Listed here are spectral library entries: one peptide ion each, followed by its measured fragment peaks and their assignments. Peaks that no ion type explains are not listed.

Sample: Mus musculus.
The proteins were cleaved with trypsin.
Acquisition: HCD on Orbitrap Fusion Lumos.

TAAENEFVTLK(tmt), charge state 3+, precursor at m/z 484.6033
120.081[536] <immonium F>,145.097[176] <a2>,173.092[149] <b2>,201.087[63] <AE internal>,216.098[34] <EN-CO internal>,226.082[78] <EN-H2O internal>,230.170[157] <tag ion>,244.093[135] <EN internal>,244.129[58] <b3>,315.130[69] <AEN internal>
355.125[42] <ENE-H2O internal>,373.135[38] <ENE internal>,373.151[29] <NEF-H2O internal>,373.172[42] <b4>,376.276[1000] <y1>,391.161[58] <NEF internal>,444.172[58] <AENE internal>,470.188[45] <b5-NH3>,487.215[45] <b5>,489.360[536] <y2>
572.397[33] <y3-H2O>,590.407[839] <y3>,598.246[66] <b6-H2O>,599.231[54] <b6-NH3>,616.257[125] <b6>,671.465[50] <y4-H2O>,689.475[177] <y4>,818.532[28] <y5-H2O>,836.542[28] <y5>
Posterior probability: 99%

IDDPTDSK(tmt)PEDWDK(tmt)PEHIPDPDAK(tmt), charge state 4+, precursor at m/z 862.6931
185.092[128] <DP-CO internal>,213.087[155] <DP internal>,230.170[322] <tag ion>,330.200[223] <y4++>,376.276[124] <y1>,447.313[529] <y2>,455.318[47] <K(tmt)P internal>,562.340[196] <y3>,659.393[1000] <y4>,721.419[54] <K(tmt)PEH internal>
758.425[74] <PTDSK(tmt) internal>,774.418[88] <y5>,871.472[462] <y6>,1000.494[95] <PEDWDK(tmt) internal>,1099.547[87] <b15++>,1101.563[64] <b8>,1164.078[57] <b16++>,1232.607[71] <b17++>,1442.685[57] <b11>
Posterior probability: 99%